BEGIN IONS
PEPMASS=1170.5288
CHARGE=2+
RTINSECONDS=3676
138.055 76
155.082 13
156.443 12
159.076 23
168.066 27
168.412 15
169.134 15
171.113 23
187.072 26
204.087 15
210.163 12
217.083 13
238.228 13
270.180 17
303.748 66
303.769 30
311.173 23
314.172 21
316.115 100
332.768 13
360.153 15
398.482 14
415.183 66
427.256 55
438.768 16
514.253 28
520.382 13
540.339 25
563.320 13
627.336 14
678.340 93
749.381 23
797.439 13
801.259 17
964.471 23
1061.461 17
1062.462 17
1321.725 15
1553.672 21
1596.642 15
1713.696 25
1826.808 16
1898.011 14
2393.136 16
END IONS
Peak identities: a2 (159.076); b2 (187.072); b3 (316.115); b4 (415.183); b5 (514.253); b6 (627.336); y5 (678.340); y6 (749.381); y8 (964.471); y14 (1553.672); y16 (1826.808)
Peptide call: DAEVVLC(cam)GGTENMSQAPFC(cam)VR
Confidence: 0.90
Formula: C96H154N28O34S3
Theoretical neutral mass: 2339.0344 Da
Error: +3.7 ppm
Explained intensity: 38%
Backbone bonds with an ion: 9 of 20
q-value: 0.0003
Protein match: Mitochondrial 3-ketoacyl-CoA thiolase-like protein (ACAA2, K9K2H8)
Residues: 110-130
Organism: Equus caballus
Neutral mass: 2339.043 Da
Order taken from the database: D1-A2, G8-M13, S14-Q15, P17-R21

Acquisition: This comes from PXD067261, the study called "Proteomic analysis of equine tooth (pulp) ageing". Taxon: Equus caballus. Recorded for this sample: material: dental pulp of cheek tooth; extract: guanidine hydrochloride extract. Enzyme used for proteolysis: trypsin. Spectrometer: Q Exactive HF.